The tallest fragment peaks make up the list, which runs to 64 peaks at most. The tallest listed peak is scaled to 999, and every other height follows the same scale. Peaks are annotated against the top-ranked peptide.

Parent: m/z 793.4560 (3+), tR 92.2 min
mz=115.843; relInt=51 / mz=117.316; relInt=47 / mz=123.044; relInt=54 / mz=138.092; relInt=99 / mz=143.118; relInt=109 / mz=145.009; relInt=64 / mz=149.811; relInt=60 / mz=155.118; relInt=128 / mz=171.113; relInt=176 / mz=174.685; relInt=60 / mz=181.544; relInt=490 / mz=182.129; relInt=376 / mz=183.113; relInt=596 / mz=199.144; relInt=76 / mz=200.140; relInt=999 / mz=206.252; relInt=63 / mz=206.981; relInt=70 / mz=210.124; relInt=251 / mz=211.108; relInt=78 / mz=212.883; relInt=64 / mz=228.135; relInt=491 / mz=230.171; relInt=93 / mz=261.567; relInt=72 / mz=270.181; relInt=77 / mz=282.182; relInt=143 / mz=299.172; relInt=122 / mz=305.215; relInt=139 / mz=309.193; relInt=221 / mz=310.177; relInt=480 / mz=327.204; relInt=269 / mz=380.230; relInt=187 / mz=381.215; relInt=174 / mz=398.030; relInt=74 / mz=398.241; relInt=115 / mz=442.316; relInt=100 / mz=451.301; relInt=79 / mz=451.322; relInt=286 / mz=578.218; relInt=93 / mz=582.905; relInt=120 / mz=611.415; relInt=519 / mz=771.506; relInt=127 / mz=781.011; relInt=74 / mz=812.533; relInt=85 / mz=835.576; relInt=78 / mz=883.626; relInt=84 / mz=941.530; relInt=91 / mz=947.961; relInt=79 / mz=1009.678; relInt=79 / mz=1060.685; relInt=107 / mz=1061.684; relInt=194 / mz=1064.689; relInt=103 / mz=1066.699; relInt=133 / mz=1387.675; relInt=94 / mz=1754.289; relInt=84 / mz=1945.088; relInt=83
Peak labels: y1 +K(+304.21) 451.322, y2 +K(+304.21) 883.626, y2^2 442.316, y5^2 +PAL 582.905, y6^2 +G 611.415, y13^2 941.530, b2 +QV 228.135, b3 +V 327.204, b4 +A 398.241, b2-18 210.124, b2-17 211.108, b3-18 309.193, b3-17 310.177, b4-18 380.230, b4-17 381.215, a2 200.140, int VA-28 143.118, int VA 171.113, int VV 199.144, int VVA 270.181, int PAL 282.182, tag ion 305.215
Suggested sequence: QVVAVTGDGTNDGPALK(+304.21)K(+304.21)
How sure: 0.90
Modifications: a TMTpro tag on K17 and a TMTpro tag on K18
Elemental formula: C91[13C]14H178N24[15N]4O33
Calculated monoisotopic mass: 2377.3462 Da
Matched intensity: 56%
Backbone bonds with an ion: 8 of 17
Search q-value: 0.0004
Precursor neutral mass: 2377.346 Da

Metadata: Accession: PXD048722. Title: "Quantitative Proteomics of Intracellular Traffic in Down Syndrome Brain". Species: Mus musculus. Sample conditions: strain: Ts65Dn x B6C3F1 offspring; material: cerebral cortex synaptic fraction; extract: Triton-insoluble synaptic fraction. The digestion used trypsin. The measurements were made on Orbitrap Fusion.